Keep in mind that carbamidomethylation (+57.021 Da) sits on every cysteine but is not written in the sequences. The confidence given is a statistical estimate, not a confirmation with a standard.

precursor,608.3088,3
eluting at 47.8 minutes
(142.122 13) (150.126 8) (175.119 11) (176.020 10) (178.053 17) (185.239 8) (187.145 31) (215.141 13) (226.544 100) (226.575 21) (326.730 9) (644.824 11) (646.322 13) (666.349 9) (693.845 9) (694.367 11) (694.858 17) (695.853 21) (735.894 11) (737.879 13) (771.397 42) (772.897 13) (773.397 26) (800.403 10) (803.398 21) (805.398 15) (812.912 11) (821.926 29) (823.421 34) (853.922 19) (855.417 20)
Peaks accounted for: 175.119 is y1; 187.145 is a2; 215.141 is b2; 646.322 is y10^2+; 666.349 is y5; 695.853 is y11^2+; 823.421 is y14-CH4SO^2+; 855.417 is y14^2+
Candidate: ITAM[Oxidation]VQERPDW[Trp->Kynurenin]TISR [unlikely, 35%]
Measured neutral mass: 1821.905 Da

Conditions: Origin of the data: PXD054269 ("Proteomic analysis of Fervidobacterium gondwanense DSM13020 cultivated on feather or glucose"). The sample material stems from Fervidobacterium gondwanense DSM 13020. Experimental condition: strain: DSM 13020; genome: CP126501. Digestion protease: trypsin. The mass spectrometer used for acquisition was Orbitrap Exploris 480.